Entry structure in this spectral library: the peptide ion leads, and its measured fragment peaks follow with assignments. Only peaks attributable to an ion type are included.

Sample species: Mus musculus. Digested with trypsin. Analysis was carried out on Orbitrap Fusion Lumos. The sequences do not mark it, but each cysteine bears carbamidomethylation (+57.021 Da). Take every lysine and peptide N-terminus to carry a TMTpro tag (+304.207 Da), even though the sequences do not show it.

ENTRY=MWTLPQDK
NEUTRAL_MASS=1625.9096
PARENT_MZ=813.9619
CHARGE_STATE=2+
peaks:
• 226.118	0.07 internal PQ
• 305.214	0.51 cleaved tag
• 341.145	0.11 internal PQD
• 408.259	0.35 a1
• 436.254	0.86 b1
• 451.319	0.56 y1
• 566.346	0.22 y2
• 594.338	0.16 a2
• 622.333	0.48 b2
• 677.377	0.05 y3-NH3
• 694.404	0.05 y3
• 695.386	0.11 a3
• 705.370	0.31 b3-H2O
• 723.381	0.66 b3
• 791.457	1.00 y4
• 808.469	0.11 a4
• 818.454	0.13 b4-H2O
• 836.464	0.24 b4
• 904.542	0.08 y5
$$$$
Assignment confidence: confident, 99%

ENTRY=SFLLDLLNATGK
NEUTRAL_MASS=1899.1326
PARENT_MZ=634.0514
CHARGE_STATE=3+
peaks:
• 120.081	0.03 imm(F)
• 158.092	0.02 internal NA-CO
• 186.087	0.02 internal NA
• 201.123	0.02 internal LD-CO
• 228.134	0.03 internal LN
• 229.118	0.09 internal LD
• 305.214	0.04 cleaved tag
• 342.202	0.04 internal LLD
• 392.246	0.05 b1
• 451.320	0.12 y1
• 508.341	0.33 y2
• 539.315	0.20 b2
• 609.389	0.28 y3
• 624.404	0.03 a3
• 652.398	0.46 b3
• 662.415	0.03 y4-H2O
• 680.426	0.10 y4
• 765.482	0.15 b4
• 776.456	0.02 y5-H2O
• 777.442	0.04 y5-NH3
• 794.468	0.11 y5
• 880.509	1.00 b5
• 965.597	0.02 a6
• 993.592	0.24 b6
• 1106.676	0.03 b7
• 1291.758	0.04 b9
$$$$
Assignment confidence: confident, 99%

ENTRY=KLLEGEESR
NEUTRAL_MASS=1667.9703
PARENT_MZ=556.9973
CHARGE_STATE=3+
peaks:
• 158.092	0.24 y1-NH3
• 175.119	0.70 y1
• 245.124	0.20 y2-NH3
• 262.151	1.00 y2
• 305.214	0.69 cleaved tag
• 391.194	0.29 y3
• 425.804	0.20 b2 2+
• 577.258	0.84 y5
• 706.301	0.22 y6
• 819.385	0.23 y7
• 932.467	0.35 y8
$$$$
Assignment confidence: confident, 99%